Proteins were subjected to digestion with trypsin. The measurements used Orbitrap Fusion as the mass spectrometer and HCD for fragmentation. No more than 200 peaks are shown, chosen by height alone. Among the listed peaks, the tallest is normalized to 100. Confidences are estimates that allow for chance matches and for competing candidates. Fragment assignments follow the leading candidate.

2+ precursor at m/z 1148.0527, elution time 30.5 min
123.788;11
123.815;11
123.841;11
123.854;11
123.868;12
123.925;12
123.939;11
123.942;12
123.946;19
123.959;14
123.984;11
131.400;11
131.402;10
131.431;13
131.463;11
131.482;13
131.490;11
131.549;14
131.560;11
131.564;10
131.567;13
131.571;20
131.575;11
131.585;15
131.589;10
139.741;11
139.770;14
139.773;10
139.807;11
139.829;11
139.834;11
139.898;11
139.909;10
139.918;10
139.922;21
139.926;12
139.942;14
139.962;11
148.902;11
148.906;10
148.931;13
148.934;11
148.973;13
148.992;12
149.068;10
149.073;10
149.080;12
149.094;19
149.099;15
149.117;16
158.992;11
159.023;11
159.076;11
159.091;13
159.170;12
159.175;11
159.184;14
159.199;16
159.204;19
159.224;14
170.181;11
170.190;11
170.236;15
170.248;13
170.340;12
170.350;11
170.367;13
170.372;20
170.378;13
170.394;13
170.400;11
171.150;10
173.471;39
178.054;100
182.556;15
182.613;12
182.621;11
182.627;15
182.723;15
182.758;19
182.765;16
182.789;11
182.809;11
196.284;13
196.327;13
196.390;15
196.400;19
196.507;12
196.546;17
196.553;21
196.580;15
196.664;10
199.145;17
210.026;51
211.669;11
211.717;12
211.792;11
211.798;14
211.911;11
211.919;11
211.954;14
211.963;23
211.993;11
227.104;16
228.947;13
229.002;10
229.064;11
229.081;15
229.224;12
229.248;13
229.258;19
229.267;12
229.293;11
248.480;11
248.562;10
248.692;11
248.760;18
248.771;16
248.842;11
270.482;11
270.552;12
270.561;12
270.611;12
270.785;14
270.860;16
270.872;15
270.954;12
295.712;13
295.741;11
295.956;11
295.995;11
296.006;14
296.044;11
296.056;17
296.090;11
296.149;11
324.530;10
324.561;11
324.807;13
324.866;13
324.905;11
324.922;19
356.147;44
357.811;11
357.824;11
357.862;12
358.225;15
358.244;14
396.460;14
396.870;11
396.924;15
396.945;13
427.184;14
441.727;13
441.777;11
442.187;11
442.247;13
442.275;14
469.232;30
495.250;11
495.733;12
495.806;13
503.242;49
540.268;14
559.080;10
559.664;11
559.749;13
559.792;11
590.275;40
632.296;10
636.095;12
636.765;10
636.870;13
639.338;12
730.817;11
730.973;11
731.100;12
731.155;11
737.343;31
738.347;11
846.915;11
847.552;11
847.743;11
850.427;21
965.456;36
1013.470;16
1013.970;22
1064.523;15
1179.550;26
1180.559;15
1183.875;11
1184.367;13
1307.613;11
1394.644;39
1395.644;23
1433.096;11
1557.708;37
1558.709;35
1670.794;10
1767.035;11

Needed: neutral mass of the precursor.
2294.091 Da, obtained as 2 × (m/z − 1.00728).

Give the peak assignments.
503.24 [y(4)], 590.28 [y(5) +S], 737.34 [y(6) +F], 850.43 [y(7) +I], 965.46 [y(8) +D], 1064.52 [y(9) +V], 1179.55 [y(10) +D], 1307.61 [y(11) +Q], 1394.64 [y(12) +S], 1557.71 [y(13) +Y], 1670.79 [y(14) +I], 1013.47 [y(17)(2+) +PEE], 199.15 [b(2) +VV], 171.15 [a(2)], 738.35 [y(6) 13C], 1013.97 [y(17)(2+) 13C], 1180.56 [y(10) 13C], 1395.64 [y(12) 13C], 1558.71 [y(13) 13C]

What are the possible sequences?
VVAPEEIYSQDVDIFSPC[+57.0215]AR
Probability correct: 99%
Close rivals: none